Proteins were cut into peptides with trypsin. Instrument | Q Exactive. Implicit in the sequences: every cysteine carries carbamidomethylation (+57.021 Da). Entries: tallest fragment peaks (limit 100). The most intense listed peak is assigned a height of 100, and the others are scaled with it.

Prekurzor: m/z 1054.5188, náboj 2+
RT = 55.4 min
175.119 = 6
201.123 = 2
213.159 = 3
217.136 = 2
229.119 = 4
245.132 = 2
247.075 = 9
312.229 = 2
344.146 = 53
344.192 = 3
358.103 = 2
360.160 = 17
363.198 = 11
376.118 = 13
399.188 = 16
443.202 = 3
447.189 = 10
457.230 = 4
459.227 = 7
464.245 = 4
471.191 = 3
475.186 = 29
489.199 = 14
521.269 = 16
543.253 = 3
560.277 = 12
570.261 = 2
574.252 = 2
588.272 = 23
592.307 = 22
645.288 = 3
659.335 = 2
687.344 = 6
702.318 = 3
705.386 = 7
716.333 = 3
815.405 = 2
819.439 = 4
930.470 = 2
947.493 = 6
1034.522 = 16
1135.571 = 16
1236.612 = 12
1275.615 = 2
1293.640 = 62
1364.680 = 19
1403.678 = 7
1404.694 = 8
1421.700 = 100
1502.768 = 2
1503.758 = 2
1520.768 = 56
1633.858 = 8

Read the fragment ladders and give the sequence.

The precursor ion (m/z 1054.5188, charge 2+) has a neutral mass of 2107.023 Da.

y series, read from the C-terminus, starting from water plus a proton (19.018):
y1 175.119: +156.101 = R
y3 363.198: +188.079 = a gap (could be G + M, or S + T, in either order)
y4 464.245: +101.047 = T
y5 521.269: +57.024 = G
y6 592.307: +71.038 = A
y7 705.386: +113.079 = L/I
y8 819.439: +114.053 = N
y9 947.493: +128.054 = Q
y10 1034.522: +87.029 = S
y11 1135.571: +101.049 = T
y12 1236.612: +101.041 = T
y13 1293.640: +57.028 = G
y14 1364.680: +71.040 = A
y15 1421.700: +57.020 = G
y16 1520.768: +99.068 = V
y17 1633.858: +113.090 = L/I
Spacing between the final y ion and MH+: 474.17 = residues left unassigned

The b series is read from the N-terminus and starts from a proton (1.007):
b2 229.119: +228.112 = a gap (could be D + L/I, or E + V, or M + P, in either order)
b3 344.146: +115.027 = D
b4 475.186: +131.040 = M
b5 588.272: +113.086 = L/I
b6 687.344: +99.072 = V
b 815.405: +128.061 = a gap (could be Q, or A + G, in either order)

The steps fix <gap 228.112>DMLVGAGTTSQNLAGT<gap 188.079>R, where a mass stands for residues that they leave open. Leu and Ile weigh the same, so both are written L.

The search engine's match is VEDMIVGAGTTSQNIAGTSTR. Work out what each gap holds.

The gap of 228.112 is VE, calculated 228.111.
The gap of 188.079 is ST, calculated 188.080.
Total: 2107.022 Da calculated, 2107.023 Da from the precursor.

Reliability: very strong
Peak assignments: [(175.119, "y1"), (201.123, "a2"), (213.159, "IV internal"), (217.136, "MI-CO internal"), (229.119, "b2"), (245.132, "MI internal"), (247.075, "DM internal"), (344.146, "b3"), (360.160, "DMI internal"), (363.198, "y3"), (376.118, "EDM internal"), (447.189, "a4"), (459.227, "DMIV internal"), (464.245, "y4"), (475.186, "b4"), (489.199, "EDMI internal"), (521.269, "y5"), (560.277, "a5"), (570.261, "b5-H2O"), (588.272, "b5"), (592.307, "y6"), (687.344, "b6"), (705.386, "y7"), (815.405, "b8"), (819.439, "y8"), (930.470, "y9-NH3"), (947.493, "y9"), (1034.522, "y10"), (1135.571, "y11"), (1236.612, "y12"), (1293.640, "y13"), (1364.680, "y14"), (1403.678, "y15-H2O"), (1421.700, "y15"), (1502.768, "y16-H2O"), (1503.758, "y16-NH3"), (1520.768, "y16"), (1633.858, "y17")]